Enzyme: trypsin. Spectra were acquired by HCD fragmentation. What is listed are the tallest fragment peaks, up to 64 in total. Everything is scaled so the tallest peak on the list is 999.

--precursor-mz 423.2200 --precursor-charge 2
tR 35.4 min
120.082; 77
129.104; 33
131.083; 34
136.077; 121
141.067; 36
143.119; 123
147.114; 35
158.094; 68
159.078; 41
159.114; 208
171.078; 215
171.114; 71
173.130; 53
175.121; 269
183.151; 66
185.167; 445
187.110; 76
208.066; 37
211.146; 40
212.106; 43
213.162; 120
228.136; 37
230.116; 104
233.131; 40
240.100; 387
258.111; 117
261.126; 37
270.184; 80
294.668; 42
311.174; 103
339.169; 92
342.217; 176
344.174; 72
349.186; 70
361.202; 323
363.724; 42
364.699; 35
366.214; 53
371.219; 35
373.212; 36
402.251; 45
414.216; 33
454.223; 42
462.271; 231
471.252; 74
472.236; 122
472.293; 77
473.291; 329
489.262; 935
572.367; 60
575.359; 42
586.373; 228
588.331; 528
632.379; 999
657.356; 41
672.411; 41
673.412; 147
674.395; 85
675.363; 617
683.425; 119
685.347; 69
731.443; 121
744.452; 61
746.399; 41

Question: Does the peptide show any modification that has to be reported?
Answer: Reportable modification: yes; acetylation on the N-terminus.

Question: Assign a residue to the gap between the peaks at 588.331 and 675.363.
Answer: Peak-to-peak difference 87.032; matches serine (S), residue mass 87.032.

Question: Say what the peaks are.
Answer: [(175.12, "y1 +R"), (361.20, "y2 +W"), (489.26, "y3 +Q"), (588.33, "y4 +V"), (294.67, "y4 2+"), (675.36, "y5 +S"), (746.40, "y6 +A"), (171.08, "b2 +[Acetyl]-GA"), (258.11, "b3 +S"), (158.09, "y1-NH3"), (344.17, "y2-NH3"), (471.25, "y3-H2O"), (472.24, "y3-NH3"), (657.36, "y5-H2O"), (364.70, "y6-H2O 2+"), (240.10, "b3-H2O"), (339.17, "b4-H2O"), (230.12, "a3"), (414.22, "p-H2O 2+"), (131.08, "int. AS-CO"), (141.07, "int. AS-H2O"), (159.08, "int. AS"), (159.11, "int. SV-CO"), (187.11, "int. SV"), (228.14, "int. VQ")]

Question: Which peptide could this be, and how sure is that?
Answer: [Acetyl]-GASVQWR
Match confidence: near certain, 99%
Alternatives: none found

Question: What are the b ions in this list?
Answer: b2 and b3.